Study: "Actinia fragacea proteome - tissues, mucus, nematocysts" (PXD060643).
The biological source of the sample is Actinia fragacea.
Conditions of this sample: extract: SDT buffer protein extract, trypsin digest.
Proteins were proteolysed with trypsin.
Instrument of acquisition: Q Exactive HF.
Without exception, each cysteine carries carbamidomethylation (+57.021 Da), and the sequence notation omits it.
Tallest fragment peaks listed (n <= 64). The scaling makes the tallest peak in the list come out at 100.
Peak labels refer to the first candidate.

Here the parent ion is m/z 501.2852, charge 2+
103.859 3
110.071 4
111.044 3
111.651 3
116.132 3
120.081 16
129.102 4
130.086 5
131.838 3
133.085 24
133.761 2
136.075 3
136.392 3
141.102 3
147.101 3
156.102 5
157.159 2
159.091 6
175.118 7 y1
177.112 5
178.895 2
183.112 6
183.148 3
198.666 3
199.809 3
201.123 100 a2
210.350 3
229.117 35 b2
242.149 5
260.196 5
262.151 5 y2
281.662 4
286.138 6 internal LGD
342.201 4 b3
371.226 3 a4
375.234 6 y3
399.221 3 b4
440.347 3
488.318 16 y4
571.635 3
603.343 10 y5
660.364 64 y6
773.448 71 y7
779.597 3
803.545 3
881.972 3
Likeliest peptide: DILGDLLSR
Conf.: 99%
Modifications: none
Formula: C43H76N12O15
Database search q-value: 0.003
Termini: one end was not made by the enzyme
Residues the ladder does not order: D1-I2